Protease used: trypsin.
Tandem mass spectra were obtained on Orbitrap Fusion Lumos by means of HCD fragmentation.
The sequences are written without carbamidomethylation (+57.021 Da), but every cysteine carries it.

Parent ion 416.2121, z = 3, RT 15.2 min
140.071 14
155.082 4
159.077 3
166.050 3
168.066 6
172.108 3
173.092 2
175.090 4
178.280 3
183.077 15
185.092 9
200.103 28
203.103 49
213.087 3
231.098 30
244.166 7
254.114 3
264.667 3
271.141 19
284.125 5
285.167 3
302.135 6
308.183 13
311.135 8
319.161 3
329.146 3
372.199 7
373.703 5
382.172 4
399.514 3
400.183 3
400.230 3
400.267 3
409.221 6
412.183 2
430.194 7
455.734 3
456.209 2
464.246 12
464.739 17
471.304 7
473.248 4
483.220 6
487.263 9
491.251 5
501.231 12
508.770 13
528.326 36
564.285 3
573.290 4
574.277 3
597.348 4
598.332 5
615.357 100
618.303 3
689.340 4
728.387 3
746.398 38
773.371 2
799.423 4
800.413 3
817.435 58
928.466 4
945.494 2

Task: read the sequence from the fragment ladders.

Neutral precursor mass: 1245.614 Da, from m/z 416.2121 at charge 3+.

y ladder from the C-terminus, baseline water + proton = 19.018:
y2 244.166: +225.148 = tentatively K + P, order unknown
y3 400.267: +156.101 = R
y4 471.304: +71.037 = A
y5 528.326: +57.022 = G
y6 615.357: +87.031 = S
y7 746.398: +131.041 = M
y8 817.435: +71.037 = A
y9 945.494: +128.059 = Q
Subtract the last y ion from the whole peptide (MH+): 301.13 = unidentified residues

b ions, from the N-terminus, starting at a proton (1.007):
b2 231.098: +230.091 = tentatively E + T, or M + V, order unknown
b3 302.135: +71.037 = A
b4 430.194: +128.059 = Q
b5 501.231: +71.037 = A

Reading, N- to C-terminus: [gap 230.091]AQAMSGAR[gap 225.148] (unresolved stretches are given as masses).

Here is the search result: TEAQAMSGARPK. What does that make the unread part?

TE accounts for the 230.091 gap (calc. 230.090).
PK accounts for the 225.148 gap (calc. 225.148).
Calculated mass 1245.614 Da; observed 1245.614 Da.

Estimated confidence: confident, 99%
Matched peaks: internal-AQ-CO (172.108), internal-AQ (200.103), a2 (203.103), b2-H2O (213.087), b2 (231.098), y2 (244.166), y5^2 (264.667), internal-AQA (271.141), b3-H2O (284.125), internal-GAR (285.167), b3 (302.135), y6^2 (308.183), internal-EAQ-H2O (311.135), internal-EAQ (329.146), internal-SGAR (372.199), y7^2 (373.703), internal-EAQA (400.183), y3 (400.267), y8^2 (409.221), b4-H2O (412.183), b4 (430.194), y9-H2O^2 (464.246), y9-NH3^2 (464.739), y4 (471.304), y9^2 (473.248), b5-H2O (483.220), b5 (501.231), y10^2 (508.770), y5 (528.326), y11-H2O^2 (564.285), y11^2 (573.290), y6-H2O (597.348), y6-NH3 (598.332), y6 (615.357), y7-H2O (728.387), y7 (746.398), y8-H2O (799.423), y8-NH3 (800.413), y8 (817.435), y9-NH3 (928.466), y9 (945.494)